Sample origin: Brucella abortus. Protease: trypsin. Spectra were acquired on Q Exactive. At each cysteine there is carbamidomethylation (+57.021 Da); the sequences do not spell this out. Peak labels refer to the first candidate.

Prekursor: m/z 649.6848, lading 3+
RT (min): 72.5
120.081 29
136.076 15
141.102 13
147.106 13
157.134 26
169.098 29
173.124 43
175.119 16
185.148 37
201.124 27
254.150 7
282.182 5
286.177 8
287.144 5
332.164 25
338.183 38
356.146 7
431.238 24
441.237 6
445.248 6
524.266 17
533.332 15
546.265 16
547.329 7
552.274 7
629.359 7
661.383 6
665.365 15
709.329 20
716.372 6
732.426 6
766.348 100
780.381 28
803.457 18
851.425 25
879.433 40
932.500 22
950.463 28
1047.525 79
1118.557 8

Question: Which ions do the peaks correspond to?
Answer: y1 +R 175.119, y4 +NAA 431.238, y5 +D 546.265, y6 +Y 709.329, y7 +G 766.348, y8 +I 879.433, y9 +A 950.463, y10 +P 1047.525, y10²⁺ 524.266, y11 +A 1118.557, b2 +SL 201.124, b3 +M 332.164, b4 +L 445.248, int AP-CO 141.102, int AP 169.098, int LAP 282.182, int TAL 286.177, imm. Y 136.076

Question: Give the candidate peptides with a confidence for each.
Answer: SLMLVTALAPAIGYDNAAR (confident, 99%)

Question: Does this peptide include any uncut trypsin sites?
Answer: Count: 0.